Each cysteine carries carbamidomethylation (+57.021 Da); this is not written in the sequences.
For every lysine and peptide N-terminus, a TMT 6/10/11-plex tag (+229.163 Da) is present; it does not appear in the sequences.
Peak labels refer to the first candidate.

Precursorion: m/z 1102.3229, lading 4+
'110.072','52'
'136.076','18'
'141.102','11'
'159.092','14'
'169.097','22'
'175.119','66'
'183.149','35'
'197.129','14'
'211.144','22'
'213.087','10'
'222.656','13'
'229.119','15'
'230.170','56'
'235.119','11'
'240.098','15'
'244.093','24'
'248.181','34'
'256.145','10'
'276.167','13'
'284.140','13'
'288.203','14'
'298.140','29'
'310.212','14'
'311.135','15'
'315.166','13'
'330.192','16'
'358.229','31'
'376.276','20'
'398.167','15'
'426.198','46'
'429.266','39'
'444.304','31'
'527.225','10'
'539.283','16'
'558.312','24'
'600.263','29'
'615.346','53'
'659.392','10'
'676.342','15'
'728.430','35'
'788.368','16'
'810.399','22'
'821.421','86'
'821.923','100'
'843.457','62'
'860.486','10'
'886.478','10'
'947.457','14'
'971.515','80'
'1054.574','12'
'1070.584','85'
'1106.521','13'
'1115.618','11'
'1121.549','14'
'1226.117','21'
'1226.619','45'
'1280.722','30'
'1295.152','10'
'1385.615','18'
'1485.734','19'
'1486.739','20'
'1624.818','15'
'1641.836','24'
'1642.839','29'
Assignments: 110.07: Imm-H | 141.10: PA-CO internal | 159.09: Imm-W | 169.10: PA internal | 175.12: y1 | 183.15: PI-CO internal | 197.13: VP internal | 211.14: PI internal | 213.09: DP internal | 222.66: y3²⁺ | 229.12: LD internal | 230.17: tag ion | 235.12: HP internal | 244.09: DQ internal | 256.15: PW-CO internal | 284.14: PW internal | 298.14: PAE internal | 310.21: VPI internal | 358.23: b1 | 426.20: PAEQ internal | 429.27: b2 | 444.30: y3 | 527.23: DPWQ internal | 539.28: PAEQI internal | 558.31: y10²⁺ | 600.26: PTQSAD internal | 615.35: b3 | 676.34: PAEQIH internal | 728.43: b4 | 821.42: y14²⁺ | 821.92: y14²⁺+i | 843.46: b5 | 971.52: b6 | 1070.58: b7 | 1115.62: y10 | 1226.12: y22²⁺ | 1226.62: y22²⁺+i | 1280.72: b9 | 1624.82: y14-NH3 | 1641.84: y14 | 1642.84: y14+i
What it could be:
- QAWLDQVPIPAEQIHPLPTQSADPWQDAAIAETDLRR - very likely
Monoisotopic mass: 4405.2658 Da | Precursor error: -0.7 ppm | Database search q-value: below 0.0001 | Order taken from the database: P8-I9, P10-H15, P16-D23, P24-D27, A28-D34, L35-R36

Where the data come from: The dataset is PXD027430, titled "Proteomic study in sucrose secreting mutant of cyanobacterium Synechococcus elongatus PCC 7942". The sample was obtained from Synechococcus elongatus PCC 7942 = FACHB-805. Recorded for this sample: strain: PCC 7942. Proteins were proteolysed with trypsin. The instrument was Q Exactive HF.